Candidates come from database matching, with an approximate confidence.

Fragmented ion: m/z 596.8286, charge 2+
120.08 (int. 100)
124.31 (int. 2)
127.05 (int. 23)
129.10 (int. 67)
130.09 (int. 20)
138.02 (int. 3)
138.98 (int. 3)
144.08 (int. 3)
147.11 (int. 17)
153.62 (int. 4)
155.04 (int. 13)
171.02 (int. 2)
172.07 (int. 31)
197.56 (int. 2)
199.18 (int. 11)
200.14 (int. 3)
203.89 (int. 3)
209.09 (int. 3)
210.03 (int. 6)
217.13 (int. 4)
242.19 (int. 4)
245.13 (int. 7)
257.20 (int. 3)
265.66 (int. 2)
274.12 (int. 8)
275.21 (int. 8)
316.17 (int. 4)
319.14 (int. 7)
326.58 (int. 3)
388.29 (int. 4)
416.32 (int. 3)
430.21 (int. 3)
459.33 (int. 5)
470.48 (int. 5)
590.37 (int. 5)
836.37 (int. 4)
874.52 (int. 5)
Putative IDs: {"GNFGNLMALKK": "99%"}
Precursor error: -0.6 ppm | Explained intensity: 77% | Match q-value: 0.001 | Residues whose order the peaks leave open: G1-N2, G4-L6
Ions assigned: 120.08 (immonium F); 129.10 (y1-H2O); 130.09 (y1-NH3); 144.08 (a2); 147.11 (y1); 155.04 (b2-NH3); 172.07 (b2); 242.19 (int. LK); 245.13 (int. LM); 257.20 (y2-H2O); 275.21 (y2); 316.17 (int. LMA); 319.14 (b3); 388.29 (y3); 430.21 (int. NLMA); 459.33 (y4); 590.37 (y5); 874.52 (y8)

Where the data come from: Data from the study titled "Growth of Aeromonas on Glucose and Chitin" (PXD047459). Species listed for the study: Aeromonas bestiarum and Aeromonas rivuli. Experimental condition: strain: DSM 13956; material: culture supernatant (secretome); medium: M9 minimal medium with amorphous chitin 0.5 g/L. Protein cleavage by trypsin. Mass spectrometer Q Exactive HF, fragmentation HCD.